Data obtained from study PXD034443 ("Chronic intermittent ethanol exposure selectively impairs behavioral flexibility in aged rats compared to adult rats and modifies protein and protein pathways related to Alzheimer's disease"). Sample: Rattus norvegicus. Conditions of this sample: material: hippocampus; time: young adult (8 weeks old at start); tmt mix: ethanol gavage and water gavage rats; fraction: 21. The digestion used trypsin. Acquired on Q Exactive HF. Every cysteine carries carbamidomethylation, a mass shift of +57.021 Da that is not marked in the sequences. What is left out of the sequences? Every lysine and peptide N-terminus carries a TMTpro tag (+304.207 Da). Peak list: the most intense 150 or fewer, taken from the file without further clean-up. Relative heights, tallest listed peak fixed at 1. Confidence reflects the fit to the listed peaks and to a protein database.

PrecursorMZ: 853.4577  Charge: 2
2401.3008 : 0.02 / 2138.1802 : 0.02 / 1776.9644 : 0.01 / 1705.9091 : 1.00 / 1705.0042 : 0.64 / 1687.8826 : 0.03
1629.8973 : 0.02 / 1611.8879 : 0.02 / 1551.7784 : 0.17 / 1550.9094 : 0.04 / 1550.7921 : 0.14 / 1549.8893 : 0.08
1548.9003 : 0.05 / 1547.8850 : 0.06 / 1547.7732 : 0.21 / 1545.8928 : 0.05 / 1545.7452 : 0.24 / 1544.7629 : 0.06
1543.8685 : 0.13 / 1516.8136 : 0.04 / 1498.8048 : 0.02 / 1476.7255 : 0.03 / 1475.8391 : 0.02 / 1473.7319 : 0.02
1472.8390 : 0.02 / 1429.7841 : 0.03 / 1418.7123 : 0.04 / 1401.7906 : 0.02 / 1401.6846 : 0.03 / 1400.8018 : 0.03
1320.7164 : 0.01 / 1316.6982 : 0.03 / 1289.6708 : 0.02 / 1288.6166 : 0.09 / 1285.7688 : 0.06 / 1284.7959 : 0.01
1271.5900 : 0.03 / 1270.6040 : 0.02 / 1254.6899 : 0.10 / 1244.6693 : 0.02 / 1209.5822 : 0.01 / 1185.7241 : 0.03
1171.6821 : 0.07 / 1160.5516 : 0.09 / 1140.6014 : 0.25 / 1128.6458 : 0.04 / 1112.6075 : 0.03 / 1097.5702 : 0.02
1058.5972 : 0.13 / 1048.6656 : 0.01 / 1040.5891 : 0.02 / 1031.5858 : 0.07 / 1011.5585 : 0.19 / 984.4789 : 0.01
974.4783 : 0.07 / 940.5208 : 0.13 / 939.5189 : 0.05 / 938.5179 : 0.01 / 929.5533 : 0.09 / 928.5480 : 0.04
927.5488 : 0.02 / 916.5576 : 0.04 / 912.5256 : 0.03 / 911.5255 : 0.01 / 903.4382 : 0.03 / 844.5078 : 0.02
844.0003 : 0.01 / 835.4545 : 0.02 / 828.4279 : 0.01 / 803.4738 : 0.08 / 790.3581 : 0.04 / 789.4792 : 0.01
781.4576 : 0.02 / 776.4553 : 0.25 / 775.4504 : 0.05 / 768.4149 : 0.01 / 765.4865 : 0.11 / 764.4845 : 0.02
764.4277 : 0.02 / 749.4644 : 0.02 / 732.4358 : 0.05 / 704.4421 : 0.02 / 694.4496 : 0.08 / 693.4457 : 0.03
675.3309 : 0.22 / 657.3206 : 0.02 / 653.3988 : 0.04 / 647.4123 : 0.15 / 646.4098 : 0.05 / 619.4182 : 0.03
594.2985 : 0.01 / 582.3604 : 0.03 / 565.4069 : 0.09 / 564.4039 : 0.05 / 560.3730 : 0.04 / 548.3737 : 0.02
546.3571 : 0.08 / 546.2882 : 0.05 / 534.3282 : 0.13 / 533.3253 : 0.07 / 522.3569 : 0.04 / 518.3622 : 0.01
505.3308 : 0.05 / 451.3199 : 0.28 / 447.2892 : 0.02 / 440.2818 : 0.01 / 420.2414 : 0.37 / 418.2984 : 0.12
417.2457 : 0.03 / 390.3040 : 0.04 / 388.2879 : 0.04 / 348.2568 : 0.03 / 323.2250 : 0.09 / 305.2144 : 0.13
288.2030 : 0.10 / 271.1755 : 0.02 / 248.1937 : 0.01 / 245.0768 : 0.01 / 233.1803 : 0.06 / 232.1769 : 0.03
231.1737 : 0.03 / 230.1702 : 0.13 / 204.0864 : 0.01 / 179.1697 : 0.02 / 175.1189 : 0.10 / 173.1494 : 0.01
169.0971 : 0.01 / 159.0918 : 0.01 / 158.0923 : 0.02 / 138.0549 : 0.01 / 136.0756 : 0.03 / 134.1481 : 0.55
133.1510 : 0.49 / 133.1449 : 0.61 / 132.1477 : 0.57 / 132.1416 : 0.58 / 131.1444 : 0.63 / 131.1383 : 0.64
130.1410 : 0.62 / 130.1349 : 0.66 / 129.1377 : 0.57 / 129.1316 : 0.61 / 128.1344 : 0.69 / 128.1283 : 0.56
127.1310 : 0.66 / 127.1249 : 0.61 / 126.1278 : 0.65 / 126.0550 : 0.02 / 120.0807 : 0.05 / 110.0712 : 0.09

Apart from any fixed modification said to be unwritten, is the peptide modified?
No reportable modification.

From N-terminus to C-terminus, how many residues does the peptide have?
Its length is 11 residues.

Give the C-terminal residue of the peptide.
Arginine, i.e. R.

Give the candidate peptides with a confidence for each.
LQWAIDEEELR
Probability: 99%
Not ruled out: none found

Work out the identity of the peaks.
175.1189 is y1 | 288.2030 is y2 | 417.2457 is y3 | 546.2882 is y4 | 675.3309 is y5 | 790.3581 is y6 | 903.4382 is y7 | 974.4783 is y8 | 1160.5516 is y9 | 1288.6166 is y10 | 418.2984 is b1 | 546.3571 is b2 | 732.4358 is b3 | 803.4738 is b4 | 916.5576 is b5 | 1031.5858 is b6 | 1289.6708 is b8 | 1418.7123 is b9 | 158.0923 is y1-NH3 | 271.1755 is y2-NH3 | 657.3206 is y5-H2O | 1270.6040 is y10-H2O | 1271.5900 is y10-NH3 | 1401.6846 is b9-NH3 | 390.3040 is a1 | 518.3622 is a2 | 704.4421 is a3 | 1705.9091 is precursor | 159.0918 is imm. W | 305.2144 is intact tag | 126.1278 is tag reporter | 127.1249 is tag reporter | 127.1310 is tag reporter | 128.1283 is tag reporter | 128.1344 is tag reporter | 129.1316 is tag reporter | 129.1377 is tag reporter | 130.1349 is tag reporter | 130.1410 is tag reporter | 131.1383 is tag reporter | 131.1444 is tag reporter | 132.1416 is tag reporter | 132.1477 is tag reporter | 133.1449 is tag reporter | 133.1510 is tag reporter | 134.1481 is tag reporter

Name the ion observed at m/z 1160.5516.
The peak at m/z 1160.5516 is assigned to y9, which represents the last 9 residues (WAIDEEELR), charge 1+.

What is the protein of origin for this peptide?
PH and SEC7 domain-containing protein 1 (Psd, Q9ESQ7), residues 333 to 343 (shared; other genes: 1).

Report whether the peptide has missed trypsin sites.
No site was missed.

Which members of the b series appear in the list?
b1, b2, b3, b4, b5, b6, b8 and b9.